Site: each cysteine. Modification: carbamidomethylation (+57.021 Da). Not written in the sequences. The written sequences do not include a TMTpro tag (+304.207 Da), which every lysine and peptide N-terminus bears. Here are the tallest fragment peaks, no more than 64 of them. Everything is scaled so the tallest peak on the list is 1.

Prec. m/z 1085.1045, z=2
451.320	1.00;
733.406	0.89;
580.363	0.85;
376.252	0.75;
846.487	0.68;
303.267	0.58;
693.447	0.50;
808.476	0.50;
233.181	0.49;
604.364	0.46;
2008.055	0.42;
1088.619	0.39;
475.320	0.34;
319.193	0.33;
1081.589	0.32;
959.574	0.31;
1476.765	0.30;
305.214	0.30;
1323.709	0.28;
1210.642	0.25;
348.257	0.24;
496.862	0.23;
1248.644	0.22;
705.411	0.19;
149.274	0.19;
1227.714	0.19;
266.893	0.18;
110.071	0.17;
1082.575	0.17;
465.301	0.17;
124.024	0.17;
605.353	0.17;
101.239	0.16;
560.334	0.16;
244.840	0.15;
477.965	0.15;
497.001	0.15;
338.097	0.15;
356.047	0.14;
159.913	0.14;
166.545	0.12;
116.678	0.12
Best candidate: AVEELLECLDLEK
Certainty: high, 99%
Mods: only the fixed ones
Explained intensity: 64%
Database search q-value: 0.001
Protein: Unconventional myosin-XVIIIa (MYO18A, Q92614)
Organism: Homo sapiens
Observed mass: 2168.194 Da
Peak labels: 451.320 y1, 580.363 y2, 693.447 y3, 808.476 y4, 1081.589 y6, 1210.642 y7, 1323.709 y8, 376.252 b1, 475.320 b2, 604.364 b3, 733.406 b4, 846.487 b5, 959.574 b6, 1088.619 b7, 1248.644 b8, 1476.765 b10, 348.257 a1, 705.411 a4, 305.214 cleaved tag

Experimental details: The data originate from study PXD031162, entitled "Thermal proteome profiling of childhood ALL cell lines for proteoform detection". Sample: Homo sapiens. Cells heated 3 min at 8 temperatures (41–63 °C), freeze-thaw lysis, soluble fraction digested with Lys-C/trypsin, TMTpro 16-plex labeled (two cell lines per set), HiRIEF fractionation (pI 3-10), nanoLC C18 on Q Exactive HF, DDA top5 HCD. Sample details: material: cells; health: childhood B cell precursor acute lymphoblastic leukemia; extract: soluble protein after heat treatment; fraction: 57. The digesting enzyme was trypsin. Setup: Q Exactive HF, HCD.